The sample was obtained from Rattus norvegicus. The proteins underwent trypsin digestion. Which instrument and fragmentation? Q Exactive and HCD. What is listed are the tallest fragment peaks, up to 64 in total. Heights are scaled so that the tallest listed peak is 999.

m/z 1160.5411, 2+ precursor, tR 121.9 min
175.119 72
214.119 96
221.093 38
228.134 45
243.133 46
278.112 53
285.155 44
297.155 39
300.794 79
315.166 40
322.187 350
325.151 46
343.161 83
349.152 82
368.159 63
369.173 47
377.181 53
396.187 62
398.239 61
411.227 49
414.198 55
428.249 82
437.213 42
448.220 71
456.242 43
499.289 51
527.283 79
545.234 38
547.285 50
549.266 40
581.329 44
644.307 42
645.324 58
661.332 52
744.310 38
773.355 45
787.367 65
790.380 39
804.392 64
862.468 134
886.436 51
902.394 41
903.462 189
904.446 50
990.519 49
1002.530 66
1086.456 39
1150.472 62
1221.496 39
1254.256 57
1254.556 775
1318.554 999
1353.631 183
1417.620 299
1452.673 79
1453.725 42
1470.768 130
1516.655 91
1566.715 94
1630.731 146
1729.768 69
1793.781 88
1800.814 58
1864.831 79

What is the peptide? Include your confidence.
LEGGVAYNVVPATM(+15.99)SAC(+57.02)FDFR [high]

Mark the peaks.
175.119 (y1), 322.187 (y2), 437.213 (y3), 744.310 (y5), 902.394 (y7), 1150.472 (y9), 1221.496 (y10), 1318.554 (y11), 1417.620 (y12), 1630.731 (y14), 1793.781 (y15), 1864.831 (y16), 243.133 (b2), 456.242 (b5), 527.283 (b6), 804.392 (b8), 903.462 (b9), 1002.530 (b10), 1254.556 (y11-CH4SO), 787.367 (b8-NH3), 886.436 (b9-NH3), 428.249 (a5), 499.289 (a6), 214.119 (internal NV), 228.134 (internal GVA), 278.112 (internal YN), 285.155 (internal GGVA), 343.161 (internal EGGV), 349.152 (internal AYN), 377.181 (internal YNV), 448.220 (internal VAYN)

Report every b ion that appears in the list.
b2, b5, b6, b8, b9 and b10.

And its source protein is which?
Aminoacylase-1A (Acy1a, Q6AYS7), residues 256 to 276; it is shared, with other genes numbering 3.